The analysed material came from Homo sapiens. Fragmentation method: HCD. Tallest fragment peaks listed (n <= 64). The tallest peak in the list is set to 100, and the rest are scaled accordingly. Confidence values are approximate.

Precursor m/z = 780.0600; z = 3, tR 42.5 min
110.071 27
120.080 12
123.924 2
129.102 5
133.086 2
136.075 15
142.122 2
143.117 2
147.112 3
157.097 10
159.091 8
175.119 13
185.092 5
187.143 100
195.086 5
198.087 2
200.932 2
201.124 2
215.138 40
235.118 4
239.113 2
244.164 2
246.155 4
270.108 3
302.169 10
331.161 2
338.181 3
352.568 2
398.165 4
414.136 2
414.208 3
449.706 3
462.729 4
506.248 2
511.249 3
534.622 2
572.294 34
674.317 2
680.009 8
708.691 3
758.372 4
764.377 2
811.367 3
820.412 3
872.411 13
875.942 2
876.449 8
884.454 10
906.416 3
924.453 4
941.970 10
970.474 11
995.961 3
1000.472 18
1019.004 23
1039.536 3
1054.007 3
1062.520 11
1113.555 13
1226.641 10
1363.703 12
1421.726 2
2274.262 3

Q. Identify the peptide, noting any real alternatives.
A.
1) TLSPGN[+0.9840]QLYHLIQNWPHYR (prob. 0.95)

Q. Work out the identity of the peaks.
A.
* 110.071 = imm H
* 136.075 = imm Y
* 157.097 = int(SP-CO)
* 159.091 = imm W
* 175.119 = y1+
* 185.092 = int(SP)
* 187.143 = a2+
* 201.124 = int(LS)
* 215.138 = b2+
* 235.118 = int(PH)
* 270.108 = int(PGN[+0.9840])
* 302.169 = b3+
* 338.181 = y2+
* 398.165 = int(PGN[+0.9840]Q)
* 511.249 = int(PGN[+0.9840]QL)
* 572.294 = y4+
* 758.372 = y5+
* 872.411 = y6+
* 875.942 = y13-NH3++
* 884.454 = y13++
* 941.970 = y14++
* 970.474 = y15++
* 1000.472 = y7+
* 1019.004 = y16++
* 1054.007 = y17-NH3++
* 1062.520 = y17++
* 1113.555 = y8+
* 1226.641 = y9+
* 1363.703 = y10+

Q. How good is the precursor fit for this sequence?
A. Compared with the calculated m/z (780.0624), the error amounts to -3.1 ppm.

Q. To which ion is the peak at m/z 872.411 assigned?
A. Ion: y6+. m/z: 872.411. Corresponds to the last 6 residues (NWPHYR), charge 1+.

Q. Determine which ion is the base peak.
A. At m/z 187.143 the ion is a2+, which denotes the first 2 residues (TL), charge 1+, minus CO.